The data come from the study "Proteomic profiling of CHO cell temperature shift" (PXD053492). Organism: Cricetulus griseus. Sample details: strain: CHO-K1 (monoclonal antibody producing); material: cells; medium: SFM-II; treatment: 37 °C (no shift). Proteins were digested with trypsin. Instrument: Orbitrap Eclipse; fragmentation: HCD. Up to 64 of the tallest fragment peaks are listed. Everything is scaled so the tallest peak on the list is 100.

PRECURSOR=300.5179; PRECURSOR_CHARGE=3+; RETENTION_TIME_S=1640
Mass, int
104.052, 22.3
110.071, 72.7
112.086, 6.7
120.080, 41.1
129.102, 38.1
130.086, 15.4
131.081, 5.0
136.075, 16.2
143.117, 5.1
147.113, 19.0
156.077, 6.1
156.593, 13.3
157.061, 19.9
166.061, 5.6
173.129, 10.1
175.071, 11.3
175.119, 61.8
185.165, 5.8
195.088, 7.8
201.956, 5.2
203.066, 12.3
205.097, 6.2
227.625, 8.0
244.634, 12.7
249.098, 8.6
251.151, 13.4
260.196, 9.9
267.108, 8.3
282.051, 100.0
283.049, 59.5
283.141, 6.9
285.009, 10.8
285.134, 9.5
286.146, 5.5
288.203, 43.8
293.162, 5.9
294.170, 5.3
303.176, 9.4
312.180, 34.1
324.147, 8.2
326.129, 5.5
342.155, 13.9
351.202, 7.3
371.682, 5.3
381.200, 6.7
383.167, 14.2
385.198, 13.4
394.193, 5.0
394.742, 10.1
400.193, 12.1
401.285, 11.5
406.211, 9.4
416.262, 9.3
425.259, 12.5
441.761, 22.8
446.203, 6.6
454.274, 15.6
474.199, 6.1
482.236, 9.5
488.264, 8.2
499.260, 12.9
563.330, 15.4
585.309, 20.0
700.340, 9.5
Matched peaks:
y1 +R 175.119
y2 +L 288.203
y3 +I 401.285
b3 +QRD 400.193
b4 +V 499.260
b3-NH3 383.167
b4-NH3 482.236
immonium R-NH3 112.086
Proposed sequence: QRDVILR (85%) or something else (15%)
Modified residues: none; Elemental formula: C38H70N14O11; Theoretical neutral mass: 898.5348 Da; Error: -3.3 ppm; Cleavages seen: 4 of 6; Precursor neutral mass: 898.532 Da; Stretches of unproven order: Q1-D3